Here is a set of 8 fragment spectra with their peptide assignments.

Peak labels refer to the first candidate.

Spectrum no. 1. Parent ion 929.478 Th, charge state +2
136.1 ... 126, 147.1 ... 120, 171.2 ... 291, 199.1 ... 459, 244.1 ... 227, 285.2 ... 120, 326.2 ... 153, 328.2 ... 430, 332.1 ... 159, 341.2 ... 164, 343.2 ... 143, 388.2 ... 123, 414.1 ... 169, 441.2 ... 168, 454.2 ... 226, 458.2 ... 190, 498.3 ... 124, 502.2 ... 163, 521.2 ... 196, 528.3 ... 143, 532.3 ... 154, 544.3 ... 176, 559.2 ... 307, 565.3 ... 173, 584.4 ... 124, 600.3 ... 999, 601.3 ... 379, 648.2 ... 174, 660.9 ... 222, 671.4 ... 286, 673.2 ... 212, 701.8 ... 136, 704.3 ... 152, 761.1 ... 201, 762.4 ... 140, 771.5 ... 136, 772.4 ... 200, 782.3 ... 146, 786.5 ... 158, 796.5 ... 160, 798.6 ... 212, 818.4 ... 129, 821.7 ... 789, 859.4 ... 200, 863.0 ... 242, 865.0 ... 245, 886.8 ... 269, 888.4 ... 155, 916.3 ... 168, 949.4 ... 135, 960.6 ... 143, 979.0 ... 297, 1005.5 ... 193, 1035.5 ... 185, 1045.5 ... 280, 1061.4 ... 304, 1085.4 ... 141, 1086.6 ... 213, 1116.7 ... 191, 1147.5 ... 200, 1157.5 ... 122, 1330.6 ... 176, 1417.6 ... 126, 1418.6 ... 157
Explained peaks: 147.1: y(1), 388.2: y(3), 600.3: y(5), 671.4: y(6), 772.4: y(7), 859.4: y(8), 1045.5: y(10), 1330.6: y(13), 1417.6: y(14), 199.1: b(2), 328.2: b(3), 441.2: b(4), 528.3: b(5), 1086.6: b(11), 171.2: a(2), 601.3: y(5) iso1
First choice: VVELSGDIDASTAPDIQK (high)
Precursor neutral mass: 1856.941 Da; Stretches of unproven order: G6-I8, D9-A10, P14-D15, I16-Q17

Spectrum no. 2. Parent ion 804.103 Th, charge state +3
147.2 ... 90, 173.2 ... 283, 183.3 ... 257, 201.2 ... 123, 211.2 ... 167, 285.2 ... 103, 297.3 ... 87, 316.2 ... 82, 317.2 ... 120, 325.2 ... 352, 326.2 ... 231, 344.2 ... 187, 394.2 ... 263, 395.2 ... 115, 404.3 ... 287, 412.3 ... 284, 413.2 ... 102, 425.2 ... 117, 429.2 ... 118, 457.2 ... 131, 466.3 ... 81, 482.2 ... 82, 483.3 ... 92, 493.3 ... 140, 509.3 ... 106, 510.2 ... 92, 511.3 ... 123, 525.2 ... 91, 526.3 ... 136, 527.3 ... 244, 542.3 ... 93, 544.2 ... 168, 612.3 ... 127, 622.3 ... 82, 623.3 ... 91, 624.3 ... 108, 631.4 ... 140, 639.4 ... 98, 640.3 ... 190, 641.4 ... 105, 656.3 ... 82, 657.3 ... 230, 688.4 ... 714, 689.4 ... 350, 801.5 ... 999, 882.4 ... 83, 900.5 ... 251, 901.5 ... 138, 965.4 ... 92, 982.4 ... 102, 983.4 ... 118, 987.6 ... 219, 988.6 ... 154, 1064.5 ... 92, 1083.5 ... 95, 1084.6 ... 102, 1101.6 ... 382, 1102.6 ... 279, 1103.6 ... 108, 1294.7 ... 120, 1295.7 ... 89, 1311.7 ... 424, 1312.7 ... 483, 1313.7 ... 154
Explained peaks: 147.2: y(1), 317.2: y(3), 404.3: y(4), 631.4: y(6), 688.4: y(7), 801.5: y(8), 900.5: y(9), 987.6: y(10), 1101.6: y(11), 1311.7: y(13), 656.3: y(13)^2+, 201.2: b(2), 316.2: b(3), 544.2: b(5), 657.3: b(6), 1084.6: y(11)-17, 1294.7: y(13)-17, 412.3: b(4)-18, 526.3: b(5)-18, 639.4: b(6)-18, 640.3: b(6)-17, 882.4: b(9)-17, 982.4: b(10)-18, 983.4: b(10)-17, 173.2: a(2), 413.2: b(4)-18 iso1, 641.4: b(6)-17 iso1, 689.4: y(7) iso1, 901.5: y(9) iso1, 988.6: y(10) iso1, 1102.6: y(11) iso1, 1295.7: y(13)-17 iso1
First choice: SIDNNIGGQTVPLNSVLGNISGIK (high)
Precursor neutral mass: 2409.287 Da; Stretches of unproven order: S1-I2, G7-V11, P12-L13, N19-I20, G22-I23

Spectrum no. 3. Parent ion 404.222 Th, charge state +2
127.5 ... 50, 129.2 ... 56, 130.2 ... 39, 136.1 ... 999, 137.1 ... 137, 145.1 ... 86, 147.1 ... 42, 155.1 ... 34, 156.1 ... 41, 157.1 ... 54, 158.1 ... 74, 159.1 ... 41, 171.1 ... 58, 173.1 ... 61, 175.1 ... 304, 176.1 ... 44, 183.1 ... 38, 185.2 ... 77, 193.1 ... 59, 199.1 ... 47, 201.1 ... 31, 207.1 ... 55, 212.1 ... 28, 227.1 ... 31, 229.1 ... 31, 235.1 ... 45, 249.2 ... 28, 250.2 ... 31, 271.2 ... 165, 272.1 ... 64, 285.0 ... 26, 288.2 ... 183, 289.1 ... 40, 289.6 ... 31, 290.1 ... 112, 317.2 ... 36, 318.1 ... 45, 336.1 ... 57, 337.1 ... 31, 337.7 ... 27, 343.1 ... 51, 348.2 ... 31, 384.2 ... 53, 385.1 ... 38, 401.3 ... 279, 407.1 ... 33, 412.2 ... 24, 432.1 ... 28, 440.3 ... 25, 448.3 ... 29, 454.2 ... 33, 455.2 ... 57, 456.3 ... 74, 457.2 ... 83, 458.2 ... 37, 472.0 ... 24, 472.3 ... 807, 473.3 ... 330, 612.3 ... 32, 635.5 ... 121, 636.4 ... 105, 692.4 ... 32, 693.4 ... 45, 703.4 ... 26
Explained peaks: 175.1: y(1), 288.2: y(2), 401.3: y(3), 472.3: y(4), 635.5: y(5), 692.4: y(6), 173.1: b(2), 336.1: b(3), 407.1: b(4), 157.1: y(1)-18, 158.1: y(1)-17, 271.2: y(2)-17, 155.1: b(2)-18, 318.1: b(3)-18, 145.1: a(2), 136.1: Y immonium, 473.3: y(4) iso1
First choice: DGYALIR (high)
Precursor neutral mass: 806.429 Da; Stretches of unproven order: none

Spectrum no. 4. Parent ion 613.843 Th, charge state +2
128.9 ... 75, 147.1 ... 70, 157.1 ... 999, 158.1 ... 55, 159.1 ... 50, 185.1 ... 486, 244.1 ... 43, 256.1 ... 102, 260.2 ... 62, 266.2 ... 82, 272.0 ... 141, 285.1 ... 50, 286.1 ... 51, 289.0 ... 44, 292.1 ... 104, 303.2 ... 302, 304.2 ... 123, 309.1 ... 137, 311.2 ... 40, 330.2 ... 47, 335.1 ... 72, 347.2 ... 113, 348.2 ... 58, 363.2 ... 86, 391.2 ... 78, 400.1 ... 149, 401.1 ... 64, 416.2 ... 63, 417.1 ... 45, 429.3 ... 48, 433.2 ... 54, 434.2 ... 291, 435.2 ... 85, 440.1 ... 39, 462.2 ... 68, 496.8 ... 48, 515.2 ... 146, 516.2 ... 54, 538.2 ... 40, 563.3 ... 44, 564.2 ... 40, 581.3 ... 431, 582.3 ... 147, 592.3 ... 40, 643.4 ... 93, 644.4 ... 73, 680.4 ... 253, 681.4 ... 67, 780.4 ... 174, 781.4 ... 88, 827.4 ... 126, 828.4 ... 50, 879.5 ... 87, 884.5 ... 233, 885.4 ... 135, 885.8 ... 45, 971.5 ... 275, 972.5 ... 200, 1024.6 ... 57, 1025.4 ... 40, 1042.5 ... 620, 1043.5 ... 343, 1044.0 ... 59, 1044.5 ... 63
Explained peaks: 147.1: y(1), 260.2: y(2), 347.2: y(3), 434.2: y(4), 581.3: y(5), 680.4: y(6), 827.4: y(7), 884.5: y(8), 971.5: y(9), 1042.5: y(10), 185.1: b(2), 256.1: b(3), 400.1: b(5), 330.2: y(3)-17, 416.2: y(4)-18, 563.3: y(5)-18, 1024.6: y(10)-18, 157.1: a(2), 435.2: y(4) iso1, 582.3: y(5) iso1, 681.4: y(6) iso1, 828.4: y(7) iso1, 885.4: y(8) iso1, 972.5: y(9) iso1, 1025.4: y(10)-18 iso1, 1043.5: y(10) iso1
First choice: AIASGFVFSSLK (high)
Precursor neutral mass: 1225.671 Da; Stretches of unproven order: A1-I2

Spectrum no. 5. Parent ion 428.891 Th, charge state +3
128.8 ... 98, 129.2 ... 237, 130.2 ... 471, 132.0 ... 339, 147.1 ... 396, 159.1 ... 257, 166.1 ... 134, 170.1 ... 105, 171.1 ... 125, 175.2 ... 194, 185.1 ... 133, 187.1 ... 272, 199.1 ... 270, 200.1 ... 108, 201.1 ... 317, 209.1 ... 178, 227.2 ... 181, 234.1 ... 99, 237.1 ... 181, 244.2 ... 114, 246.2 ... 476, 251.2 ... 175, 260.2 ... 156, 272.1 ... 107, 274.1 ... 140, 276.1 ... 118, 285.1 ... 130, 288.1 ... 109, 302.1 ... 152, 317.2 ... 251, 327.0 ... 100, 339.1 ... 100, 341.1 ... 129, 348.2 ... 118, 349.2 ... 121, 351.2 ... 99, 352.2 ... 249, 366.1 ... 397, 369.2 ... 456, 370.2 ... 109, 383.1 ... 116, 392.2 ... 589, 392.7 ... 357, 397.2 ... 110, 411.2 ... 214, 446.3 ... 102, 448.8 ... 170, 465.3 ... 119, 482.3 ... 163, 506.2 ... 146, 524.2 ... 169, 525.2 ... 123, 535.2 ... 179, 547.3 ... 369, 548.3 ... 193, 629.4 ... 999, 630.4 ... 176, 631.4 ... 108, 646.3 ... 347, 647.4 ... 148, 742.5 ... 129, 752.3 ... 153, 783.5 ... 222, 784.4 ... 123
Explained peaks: 147.1: y(1), 260.2: y(2), 317.2: y(3), 446.3: y(4), 547.3: y(5), 646.3: y(6), 783.5: y(7), 392.2: y(7)^2+, 448.8: y(8)^2+, 246.2: a(2), 274.1: b(2) or y(5)^2+, 159.1: W immonium, 647.4: y(6) iso1, 784.4: y(7) iso1
First choice: SWDLHVTEGLK (high)
Precursor neutral mass: 1283.651 Da; Stretches of unproven order: S1-D3

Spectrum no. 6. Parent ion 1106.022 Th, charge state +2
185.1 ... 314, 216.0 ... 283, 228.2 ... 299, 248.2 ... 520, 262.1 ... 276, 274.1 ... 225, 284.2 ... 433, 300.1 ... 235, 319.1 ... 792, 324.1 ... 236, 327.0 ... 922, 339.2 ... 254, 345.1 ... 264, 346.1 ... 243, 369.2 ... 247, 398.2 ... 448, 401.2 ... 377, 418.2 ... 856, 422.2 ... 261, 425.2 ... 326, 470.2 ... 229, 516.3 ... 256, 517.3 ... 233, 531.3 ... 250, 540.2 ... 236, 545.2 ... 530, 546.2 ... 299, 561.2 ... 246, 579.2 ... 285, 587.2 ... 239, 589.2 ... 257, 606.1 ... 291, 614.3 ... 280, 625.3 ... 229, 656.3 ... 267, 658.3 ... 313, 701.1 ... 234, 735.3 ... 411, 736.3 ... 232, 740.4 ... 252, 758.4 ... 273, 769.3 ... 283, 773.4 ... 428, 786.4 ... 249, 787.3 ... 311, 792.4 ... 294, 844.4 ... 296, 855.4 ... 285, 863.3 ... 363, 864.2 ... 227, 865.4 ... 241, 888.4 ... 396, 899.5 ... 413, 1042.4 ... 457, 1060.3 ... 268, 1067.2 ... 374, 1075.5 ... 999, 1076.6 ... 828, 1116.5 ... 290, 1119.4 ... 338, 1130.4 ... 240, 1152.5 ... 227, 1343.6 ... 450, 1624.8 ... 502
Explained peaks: 248.2: y(2), 319.1: y(3), 418.2: y(4), 531.3: y(5), 792.4: y(7), 1075.5: y(9), 274.1: b(2), 1076.6: y(9) iso1
First choice: WSPSC[+57.0215]FNEQPWNFIVATK (fairly high)
Precursor neutral mass: 2210.029 Da; Stretches of unproven order: W1-S2, P3-Q9, P10-W11, N12-F13, T17-K18

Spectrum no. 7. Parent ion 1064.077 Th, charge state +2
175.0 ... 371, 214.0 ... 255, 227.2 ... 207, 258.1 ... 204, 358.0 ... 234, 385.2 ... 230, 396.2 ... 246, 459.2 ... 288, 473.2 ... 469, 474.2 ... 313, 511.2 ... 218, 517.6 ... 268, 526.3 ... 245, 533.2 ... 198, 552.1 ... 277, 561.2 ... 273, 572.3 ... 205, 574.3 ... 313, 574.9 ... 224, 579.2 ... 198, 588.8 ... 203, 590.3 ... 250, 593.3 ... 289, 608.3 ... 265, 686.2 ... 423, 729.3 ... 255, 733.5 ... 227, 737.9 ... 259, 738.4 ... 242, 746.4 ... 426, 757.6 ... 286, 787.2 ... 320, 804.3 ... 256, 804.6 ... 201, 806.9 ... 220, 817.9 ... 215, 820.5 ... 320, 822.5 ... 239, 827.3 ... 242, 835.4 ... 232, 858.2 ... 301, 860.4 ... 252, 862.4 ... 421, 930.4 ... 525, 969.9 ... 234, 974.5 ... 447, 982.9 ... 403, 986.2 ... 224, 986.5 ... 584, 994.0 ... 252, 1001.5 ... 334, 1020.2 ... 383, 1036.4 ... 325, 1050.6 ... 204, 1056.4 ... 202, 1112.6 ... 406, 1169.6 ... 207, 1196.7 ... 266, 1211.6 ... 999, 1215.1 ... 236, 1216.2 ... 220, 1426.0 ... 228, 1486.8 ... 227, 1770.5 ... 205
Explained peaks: 473.2: y(5), 574.3: y(6), 746.4: y(8), 930.4: y(10), 1001.5: y(11), 1211.6: y(13), 1486.8: y(15), 214.0: b(2), 258.1: y(3)-17, 729.3: y(8)-17, 1169.6: a(11)
First choice: NVIGQEFQPIAAIATTPTGAK (fairly high)
Precursor neutral mass: 2126.139 Da; Stretches of unproven order: N1-V2, I3-E6, F7-Q8, P9-I10, A12-I13, A14-T15, P17-K21

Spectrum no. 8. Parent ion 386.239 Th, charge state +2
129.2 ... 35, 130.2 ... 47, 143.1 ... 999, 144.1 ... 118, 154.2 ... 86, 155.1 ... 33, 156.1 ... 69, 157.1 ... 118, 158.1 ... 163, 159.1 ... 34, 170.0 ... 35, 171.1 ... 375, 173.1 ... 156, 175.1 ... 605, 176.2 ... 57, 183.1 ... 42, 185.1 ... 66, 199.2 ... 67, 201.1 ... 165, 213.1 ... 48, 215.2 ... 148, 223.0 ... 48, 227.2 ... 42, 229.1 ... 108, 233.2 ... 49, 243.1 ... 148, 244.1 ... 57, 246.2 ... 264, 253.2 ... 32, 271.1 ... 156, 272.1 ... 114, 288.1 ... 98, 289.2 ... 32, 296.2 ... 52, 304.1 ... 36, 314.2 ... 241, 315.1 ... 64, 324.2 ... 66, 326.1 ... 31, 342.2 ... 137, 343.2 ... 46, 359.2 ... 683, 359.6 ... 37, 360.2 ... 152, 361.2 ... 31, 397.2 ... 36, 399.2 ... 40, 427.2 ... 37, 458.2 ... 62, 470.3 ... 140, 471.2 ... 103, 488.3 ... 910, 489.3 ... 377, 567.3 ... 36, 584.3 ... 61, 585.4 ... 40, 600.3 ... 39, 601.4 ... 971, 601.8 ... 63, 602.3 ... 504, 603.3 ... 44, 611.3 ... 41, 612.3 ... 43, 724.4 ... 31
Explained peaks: 175.1: y(1), 288.1: y(2), 359.2: y(3), 488.3: y(4), 601.4: y(5), 171.1: b(2), 157.1: y(1)-18, 158.1: y(1)-17, 271.1: y(2)-17, 342.2: y(3)-17, 470.3: y(4)-18, 584.3: y(5)-17, 143.1: a(2), 489.3: y(4) iso1
First choice: GLLEAIR (fairly high)
Precursor neutral mass: 770.463 Da; Stretches of unproven order: G1-L2

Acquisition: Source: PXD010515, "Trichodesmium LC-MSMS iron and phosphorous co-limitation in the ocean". Sample from Trichodesmium erythraeum IMS101. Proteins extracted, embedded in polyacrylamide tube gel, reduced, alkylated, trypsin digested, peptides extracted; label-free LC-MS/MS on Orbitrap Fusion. The protein sample was treated with trypsin for digestion. MS/MS acquired on Orbitrap Fusion. Expect fragment mass errors of up to 0.5 m/z.